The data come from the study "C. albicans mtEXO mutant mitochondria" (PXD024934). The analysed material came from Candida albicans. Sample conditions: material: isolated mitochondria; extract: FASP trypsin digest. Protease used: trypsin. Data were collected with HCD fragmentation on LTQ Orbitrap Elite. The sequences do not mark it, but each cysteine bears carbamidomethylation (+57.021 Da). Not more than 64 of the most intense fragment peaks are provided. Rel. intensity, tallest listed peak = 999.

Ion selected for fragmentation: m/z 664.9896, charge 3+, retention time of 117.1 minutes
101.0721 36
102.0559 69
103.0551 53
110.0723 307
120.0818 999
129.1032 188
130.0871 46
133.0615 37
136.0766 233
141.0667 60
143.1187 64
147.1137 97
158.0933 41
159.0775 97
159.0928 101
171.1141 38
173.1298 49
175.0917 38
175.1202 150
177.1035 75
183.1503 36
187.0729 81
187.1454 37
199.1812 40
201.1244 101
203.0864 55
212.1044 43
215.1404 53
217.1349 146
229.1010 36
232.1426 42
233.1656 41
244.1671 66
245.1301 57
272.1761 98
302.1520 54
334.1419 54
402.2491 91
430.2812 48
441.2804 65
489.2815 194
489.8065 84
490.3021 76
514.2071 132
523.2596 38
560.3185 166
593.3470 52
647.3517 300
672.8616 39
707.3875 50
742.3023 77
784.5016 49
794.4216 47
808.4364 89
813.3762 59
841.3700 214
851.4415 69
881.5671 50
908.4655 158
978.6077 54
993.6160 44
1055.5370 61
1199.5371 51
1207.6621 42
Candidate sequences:
#1 NDFHPMVPFGGFSASGIGR, almost certain
Monoisotopic mass: 1991.9312 Da
Matched intensity: 60%
Cleavages seen: 13 of 18
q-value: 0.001
Protein match: Aldehyde dehydrogenase (NAD(P)(+)) (ALD5, A0A1D8PGT5)
Protein positions: 457-475
Specificity: one end was not made by the enzyme
Residues the ladder does not order: N1-H4, P5-M6, G16-I17
Peak assignments:
* 110.0723 = imm H
* 120.0818 = imm F
* 141.0667 = int. SA-H2O
* 143.1187 = int. GI-CO
* 158.0933 = y1-NH3
* 159.0775 = int. SA
* 171.1141 = int. GI
* 175.1202 = y1
* 217.1349 = int. PF-CO
* 229.1010 = int. PM
* 232.1426 = y2
* 245.1301 = int. PF
* 302.1520 = int. PFG
* 402.2491 = y4
* 489.2815 = y5
* 514.2071 = b4
* 560.3185 = y6
* 647.3517 = y7
* 742.3023 = b6
* 794.4216 = y8
* 813.3762 = a7
* 841.3700 = b7
* 851.4415 = y9
* 908.4655 = y10
* 1055.5370 = y11
* 1199.5371 = b11